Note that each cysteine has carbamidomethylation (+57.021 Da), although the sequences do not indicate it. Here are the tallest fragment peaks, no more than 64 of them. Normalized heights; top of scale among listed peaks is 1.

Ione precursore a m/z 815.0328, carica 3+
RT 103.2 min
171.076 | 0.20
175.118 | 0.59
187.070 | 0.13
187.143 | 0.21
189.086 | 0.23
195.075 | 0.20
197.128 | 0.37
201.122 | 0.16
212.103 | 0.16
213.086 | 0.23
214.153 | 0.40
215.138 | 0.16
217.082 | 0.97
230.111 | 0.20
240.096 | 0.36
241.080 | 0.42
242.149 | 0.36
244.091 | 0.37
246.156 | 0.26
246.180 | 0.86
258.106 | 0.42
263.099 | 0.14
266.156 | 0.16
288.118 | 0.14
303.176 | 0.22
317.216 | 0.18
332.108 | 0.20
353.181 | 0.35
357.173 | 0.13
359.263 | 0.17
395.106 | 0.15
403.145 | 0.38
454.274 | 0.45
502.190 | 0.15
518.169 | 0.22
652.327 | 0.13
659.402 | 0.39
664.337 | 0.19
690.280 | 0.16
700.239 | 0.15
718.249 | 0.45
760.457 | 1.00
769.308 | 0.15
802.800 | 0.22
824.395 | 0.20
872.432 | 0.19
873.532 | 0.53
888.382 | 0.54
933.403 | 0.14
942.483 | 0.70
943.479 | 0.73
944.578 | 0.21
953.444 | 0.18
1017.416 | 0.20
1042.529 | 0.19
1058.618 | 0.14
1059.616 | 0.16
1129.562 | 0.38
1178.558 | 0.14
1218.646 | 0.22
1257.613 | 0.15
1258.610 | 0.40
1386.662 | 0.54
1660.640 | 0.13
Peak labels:
ion	m/z
y2	246.180
y3	359.263
y6	659.402
y7	760.457
y8	873.532
y9	944.578
y10	1058.618
y11	1218.646
b2	217.082
b3	332.108
b5	518.169
b7	718.249
b7-H2O	700.239
a2	189.086
internal CSM[+15.9949]	395.106
y10 13C	1059.616
Leading candidate: TDDDAEAICSM[+15.9949]CNALTTAQIVK
ID confidence: 99%
Chemical formula: C97H163N27O40S3
Error: +2.2 ppm
Matched intensity: 31%
Backbone bonds with an ion: 12 of 21
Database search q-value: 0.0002
Protein's organism: Mus musculus
Precursor neutral mass: 2442.077 Da
Residues whose order the peaks leave open: T1-D2, D4-A5, E6-A7, I8-M11, T17-Q19, V21-K22

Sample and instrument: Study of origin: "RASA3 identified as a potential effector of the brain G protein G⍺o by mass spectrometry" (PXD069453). The biological source of the sample is Mus musculus. Digestion: trypsin. MS instrument: Q Exactive Plus | fragmentation: HCD.